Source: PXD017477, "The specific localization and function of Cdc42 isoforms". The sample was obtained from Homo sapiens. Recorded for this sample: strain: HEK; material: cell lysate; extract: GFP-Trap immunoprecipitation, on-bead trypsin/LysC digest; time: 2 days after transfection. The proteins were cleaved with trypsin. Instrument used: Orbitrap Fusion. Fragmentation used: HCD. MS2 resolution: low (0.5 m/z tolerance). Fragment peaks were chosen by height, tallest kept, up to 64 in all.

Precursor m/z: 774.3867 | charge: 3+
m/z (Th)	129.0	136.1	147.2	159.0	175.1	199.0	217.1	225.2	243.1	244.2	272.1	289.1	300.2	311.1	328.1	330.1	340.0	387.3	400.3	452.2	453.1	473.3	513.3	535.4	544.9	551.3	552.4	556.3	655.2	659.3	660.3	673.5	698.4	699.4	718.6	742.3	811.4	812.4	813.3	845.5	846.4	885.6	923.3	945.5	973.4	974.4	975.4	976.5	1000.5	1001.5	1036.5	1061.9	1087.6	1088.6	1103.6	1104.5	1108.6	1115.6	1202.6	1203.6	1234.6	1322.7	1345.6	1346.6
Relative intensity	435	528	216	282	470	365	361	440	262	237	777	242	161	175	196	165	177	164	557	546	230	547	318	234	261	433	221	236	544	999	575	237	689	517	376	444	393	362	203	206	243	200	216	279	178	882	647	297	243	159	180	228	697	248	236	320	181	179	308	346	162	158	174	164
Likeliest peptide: KAVEKGEEDTFSDLIWSNPR (confidence 99%)
Mods: none
Calculated mass: 2320.1335 Da
Matched intensity: 29%
Bonds covered: 10 of 19
From protein: Ankyrin repeat and LEM domain-containing protein 2 (ANKLE2, Q86XL3)
Location: 315-334
Measured neutral mass: 2320.138 Da
Annotated peaks:
175.1,y1
272.1,y2
473.3,y4
659.3,y5
330.1,y5++
885.6,y7
1000.5,y8
1087.6,y9
1061.9,y18++
556.3,b5
742.3,b7
718.6,b13++
1234.6,y10 or b11
159.0,Imm-W
1001.5,y8 M+1
1088.6,y9 M+1